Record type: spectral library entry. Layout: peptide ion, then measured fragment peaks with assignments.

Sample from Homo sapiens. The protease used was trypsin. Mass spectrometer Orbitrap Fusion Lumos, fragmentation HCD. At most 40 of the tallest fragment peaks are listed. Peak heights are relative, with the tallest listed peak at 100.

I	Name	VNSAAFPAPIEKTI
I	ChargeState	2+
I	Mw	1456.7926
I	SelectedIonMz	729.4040
peak_mz,norm. int. [%],label
127.087,13,
129.102,17,
136.076,19,
155.082,10,
169.097,11,int PA
197.092,9,b2-NH3
202.083,11,int NS
214.119,30,b2
230.114,12,int SAA
240.135,16,
273.120,13,int NSA
283.141,17,b3-H2O
301.152,16,b3
327.131,16,
340.188,21,int PIE
344.157,30,int NSAA
354.179,13,b4-H2O
361.246,16,y3
379.235,10,int PAPI
398.205,8,
426.200,8,b5-NH3
443.226,9,b5
468.284,26,int PIEK
490.289,10,y4
508.280,22,int PAPIE
545.274,8,
569.331,11,int PIEKT
573.273,8,b6-NH3
619.344,9,
636.373,26,int PAPIEK
700.427,60,y6
701.422,19,
737.418,17,
868.517,100,y8
1015.579,50,y9
1016.027,16,
1016.569,25,
1086.621,26,y10
1157.657,11,y11
1244.689,24,y12
Match probability: 0.99